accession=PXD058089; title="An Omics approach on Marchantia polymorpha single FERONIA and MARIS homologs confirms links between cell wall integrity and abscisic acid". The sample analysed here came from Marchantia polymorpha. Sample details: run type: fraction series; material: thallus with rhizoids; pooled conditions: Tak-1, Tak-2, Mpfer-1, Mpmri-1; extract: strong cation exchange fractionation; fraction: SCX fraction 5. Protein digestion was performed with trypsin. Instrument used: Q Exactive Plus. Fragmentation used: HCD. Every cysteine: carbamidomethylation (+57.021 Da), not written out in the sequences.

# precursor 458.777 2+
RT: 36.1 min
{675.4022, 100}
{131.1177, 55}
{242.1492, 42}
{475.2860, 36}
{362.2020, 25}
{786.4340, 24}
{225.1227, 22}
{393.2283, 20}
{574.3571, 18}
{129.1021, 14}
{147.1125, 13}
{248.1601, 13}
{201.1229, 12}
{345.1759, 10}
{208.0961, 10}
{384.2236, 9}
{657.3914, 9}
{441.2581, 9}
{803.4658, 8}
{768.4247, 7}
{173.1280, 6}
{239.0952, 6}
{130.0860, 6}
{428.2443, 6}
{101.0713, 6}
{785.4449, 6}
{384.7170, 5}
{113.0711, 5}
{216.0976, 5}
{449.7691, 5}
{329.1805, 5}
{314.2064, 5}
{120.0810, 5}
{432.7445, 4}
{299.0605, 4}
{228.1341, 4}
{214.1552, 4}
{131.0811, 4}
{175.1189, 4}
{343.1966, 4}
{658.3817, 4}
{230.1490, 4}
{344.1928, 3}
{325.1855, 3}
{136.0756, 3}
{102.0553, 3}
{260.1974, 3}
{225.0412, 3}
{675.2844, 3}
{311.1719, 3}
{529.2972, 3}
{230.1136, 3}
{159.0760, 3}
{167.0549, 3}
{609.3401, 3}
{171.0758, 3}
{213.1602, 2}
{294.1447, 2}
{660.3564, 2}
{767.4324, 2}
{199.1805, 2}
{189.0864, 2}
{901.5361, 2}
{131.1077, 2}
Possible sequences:
1) LQTVLNTK	99%
Modifications: none; Formula: C40H73N11O13; Calculated mass: 915.5389 Da; Share of listed intensity explained: 71%; Backbone bonds with an ion: 7 of 7; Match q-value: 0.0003; Species: Marchantia polymorpha; Order not fixed by the main ion series: none
Matched peaks: imm Q = 101.0713 | y1-H2O = 129.1021 | y1-NH3 = 130.0860 | y1 = 147.1125 | int. TV-CO = 173.1280 | int. TV = 201.1229 | int. VL = 213.1602 | a2 = 214.1552 | int. NT = 216.0976 | b2-NH3 = 225.1227 | int. LN = 228.1341 | int. QT = 230.1136 | y2-H2O = 230.1490 | b2 = 242.1492 | y2 = 248.1601 | int. QTV-H2O = 311.1719 | int. TVL = 314.2064 | b3-H2O = 325.1855 | int. QTV = 329.1805 | b3 = 343.1966 | y3-H2O = 344.1928 | y3-NH3 = 345.1759 | y3 = 362.2020 | y7-H2O^2 = 393.2283 | parent-H2O^2 = 449.7691 | y4 = 475.2860 | y5 = 574.3571 | y6-H2O = 657.3914 | y6-NH3 = 658.3817 | y6 = 675.4022 | y7-H2O = 785.4449 | y7-NH3 = 786.4340 | y7 = 803.4658